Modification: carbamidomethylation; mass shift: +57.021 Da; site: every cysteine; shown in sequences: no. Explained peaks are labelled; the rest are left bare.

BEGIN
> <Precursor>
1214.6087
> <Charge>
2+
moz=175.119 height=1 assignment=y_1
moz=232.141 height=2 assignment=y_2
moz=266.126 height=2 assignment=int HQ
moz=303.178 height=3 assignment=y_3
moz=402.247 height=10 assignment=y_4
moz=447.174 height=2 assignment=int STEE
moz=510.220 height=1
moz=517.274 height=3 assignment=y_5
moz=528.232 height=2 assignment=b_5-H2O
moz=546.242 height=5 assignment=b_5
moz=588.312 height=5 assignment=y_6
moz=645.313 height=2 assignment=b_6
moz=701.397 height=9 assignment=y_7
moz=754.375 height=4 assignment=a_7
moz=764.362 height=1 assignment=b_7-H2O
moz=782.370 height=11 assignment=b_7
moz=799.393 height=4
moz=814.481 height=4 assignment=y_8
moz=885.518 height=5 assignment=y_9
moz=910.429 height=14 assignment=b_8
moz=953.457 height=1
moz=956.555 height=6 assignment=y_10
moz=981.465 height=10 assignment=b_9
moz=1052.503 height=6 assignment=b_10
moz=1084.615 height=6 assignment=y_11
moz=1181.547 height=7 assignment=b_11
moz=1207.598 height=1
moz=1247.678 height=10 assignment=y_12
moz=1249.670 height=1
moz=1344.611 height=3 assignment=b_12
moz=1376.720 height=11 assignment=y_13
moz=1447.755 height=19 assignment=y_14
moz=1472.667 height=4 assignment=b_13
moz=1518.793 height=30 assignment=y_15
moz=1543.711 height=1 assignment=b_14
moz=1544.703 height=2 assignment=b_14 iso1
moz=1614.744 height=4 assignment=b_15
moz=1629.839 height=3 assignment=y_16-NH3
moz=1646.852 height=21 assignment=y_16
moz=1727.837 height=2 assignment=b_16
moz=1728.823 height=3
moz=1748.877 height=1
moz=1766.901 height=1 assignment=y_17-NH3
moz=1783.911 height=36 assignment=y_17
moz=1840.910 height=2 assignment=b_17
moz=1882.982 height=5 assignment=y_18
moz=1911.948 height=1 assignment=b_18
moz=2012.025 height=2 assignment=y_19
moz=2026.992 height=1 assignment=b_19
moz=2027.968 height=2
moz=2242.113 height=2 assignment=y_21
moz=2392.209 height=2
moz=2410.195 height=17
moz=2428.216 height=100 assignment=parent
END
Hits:
  VSTEEVHQAAEYQAAILADVAGR, probability 99%
Modified residues: none; Molecular formula: C104H166N30O37; Calculated monoisotopic mass: 2427.2030 Da; Error: -0.1 ppm; Matched intensity: 92%; Backbone bonds with an ion: 20 of 22; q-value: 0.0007; From protein: Putative 4-hydroxy-4-methyl-2-oxoglutarate aldolase (HWQ14_06315, A0A7H8UD24); Observed mass: 2427.203 Da

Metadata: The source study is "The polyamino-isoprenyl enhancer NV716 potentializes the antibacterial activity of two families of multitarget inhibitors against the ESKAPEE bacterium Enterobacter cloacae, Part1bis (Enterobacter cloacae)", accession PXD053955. Sample species: Enterobacter cloacae. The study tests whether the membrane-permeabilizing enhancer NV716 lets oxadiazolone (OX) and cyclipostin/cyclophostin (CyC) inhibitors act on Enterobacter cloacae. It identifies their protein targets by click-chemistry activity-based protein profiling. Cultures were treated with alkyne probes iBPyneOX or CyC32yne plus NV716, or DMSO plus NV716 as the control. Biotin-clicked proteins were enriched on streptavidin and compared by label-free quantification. Sample conditions: strain: ATCC 23355; material: cell lysate; extract: streptavidin enrichment of click-labelled proteins. Protease: trypsin. MS used: Q Exactive Plus. Multiply charged fragments may be listed at their singly charged m/z, since the data were charge-deconvoluted.